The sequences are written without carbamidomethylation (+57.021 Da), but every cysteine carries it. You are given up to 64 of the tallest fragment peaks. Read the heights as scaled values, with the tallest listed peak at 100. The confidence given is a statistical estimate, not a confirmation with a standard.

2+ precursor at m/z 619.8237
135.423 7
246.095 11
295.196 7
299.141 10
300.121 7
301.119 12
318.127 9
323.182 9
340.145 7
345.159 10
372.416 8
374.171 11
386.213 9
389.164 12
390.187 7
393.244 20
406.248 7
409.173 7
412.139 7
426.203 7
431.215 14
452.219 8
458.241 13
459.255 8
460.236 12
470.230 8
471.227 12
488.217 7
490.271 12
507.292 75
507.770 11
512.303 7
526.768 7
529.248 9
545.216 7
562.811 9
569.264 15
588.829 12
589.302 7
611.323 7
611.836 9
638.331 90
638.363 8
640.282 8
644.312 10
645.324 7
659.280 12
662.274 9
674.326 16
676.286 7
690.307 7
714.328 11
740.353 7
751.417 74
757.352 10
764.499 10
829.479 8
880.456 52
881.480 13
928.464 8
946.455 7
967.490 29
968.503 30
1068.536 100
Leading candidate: AVTSEIMNVFK, probability 99%
Monoisotopic mass: 1237.6377 Da; Backbone bonds with an ion: 7 of 10; Precursor neutral mass: 1237.633 Da
What each peak is:
135.423 7 none
246.095 11 none
295.196 7 none
299.141 10 none
300.121 7 none
301.119 12 none
318.127 9 internal TSE
323.182 9 none
340.145 7 none
345.159 10 internal MNV
372.416 8 none
374.171 11 internal EIM
386.213 9 none
389.164 12 none
390.187 7 none
393.244 20 y3
406.248 7 none
409.173 7 none
412.139 7 none
426.203 7 none
431.215 14 internal TSEI
452.219 8 none
458.241 13 internal IMNV
459.255 8 none
460.236 12 none
470.230 8 none
471.227 12 none
488.217 7 internal EIMN
490.271 12 none
507.292 75 y4
507.770 11 none
512.303 7 none
526.768 7 none
529.248 9 none
545.216 7 none
562.811 9 none
569.264 15 none
588.829 12 none
589.302 7 none
611.323 7 none
611.836 9 none
638.331 90 y5
638.363 8 none
640.282 8 none
644.312 10 none
645.324 7 none
659.280 12 none
662.274 9 none
674.326 16 none
676.286 7 none
690.307 7 none
714.328 11 none
740.353 7 none
751.417 74 y6
757.352 10 none
764.499 10 none
829.479 8 none
880.456 52 y7
881.480 13 none
928.464 8 none
946.455 7 none
967.490 29 y8
968.503 30 none
1068.536 100 y9

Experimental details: The analysed material came from Schizosaccharomyces pombe 927. Conditions of this sample: material: mitochondria; extract: anti-cMyc immunoprecipitate. The digestion used trypsin. Spectra were acquired on timsTOF Pro.